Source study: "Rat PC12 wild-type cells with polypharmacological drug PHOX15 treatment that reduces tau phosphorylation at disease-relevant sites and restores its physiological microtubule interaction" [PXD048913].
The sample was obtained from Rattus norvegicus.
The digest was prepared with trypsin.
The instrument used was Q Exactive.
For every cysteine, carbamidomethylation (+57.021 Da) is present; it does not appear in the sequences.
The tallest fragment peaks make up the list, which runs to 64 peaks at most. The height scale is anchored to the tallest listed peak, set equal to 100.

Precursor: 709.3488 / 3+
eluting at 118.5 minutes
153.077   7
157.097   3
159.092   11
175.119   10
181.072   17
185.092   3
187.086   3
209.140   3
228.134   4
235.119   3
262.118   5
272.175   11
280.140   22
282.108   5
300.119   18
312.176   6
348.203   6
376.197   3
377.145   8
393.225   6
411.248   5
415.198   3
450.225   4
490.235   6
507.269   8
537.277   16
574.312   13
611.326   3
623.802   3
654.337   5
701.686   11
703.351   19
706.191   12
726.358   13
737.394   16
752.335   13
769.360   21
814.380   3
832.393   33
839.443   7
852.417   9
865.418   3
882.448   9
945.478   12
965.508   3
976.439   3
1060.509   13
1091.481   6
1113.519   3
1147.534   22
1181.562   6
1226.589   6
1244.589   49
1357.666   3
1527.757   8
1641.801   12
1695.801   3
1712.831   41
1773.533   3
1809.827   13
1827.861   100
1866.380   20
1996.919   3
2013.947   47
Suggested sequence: [Carbamyl]-HVINFDLPSDIEEYVHR
Match confidence: fairly high
Formula: C95H140N26O30
Error: +0.8 ppm
Intensity explained: 48%
Backbone bonds with an ion: 16 of 16
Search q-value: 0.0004
Residues the ladder does not order: none
What each peak is: 175.119 [y1], 312.176 [y2], 411.248 [y3], 574.312 [y4], 703.351 [y5], 832.393 [y6], 945.478 [y7], 1060.509 [y8], 1147.534 [y9], 1244.589 [y10], 1357.666 [y11], 181.072 [b1], 280.140 [b2], 393.225 [b3], 507.269 [b4], 654.337 [b5], 769.360 [b6], 882.448 [b7], 1181.562 [b10], 814.380 [y6-H2O], 1226.589 [y10-H2O], 490.235 [b4-NH3], 752.335 [b6-NH3], 865.418 [b7-NH3], 153.077 [a1], 157.097 [internal PS-CO], 185.092 [internal PS], 228.134 [internal IN], 262.118 [internal NF], 282.108 [internal PSD-H2O], 300.119 [internal PSD], 377.145 [internal NFD]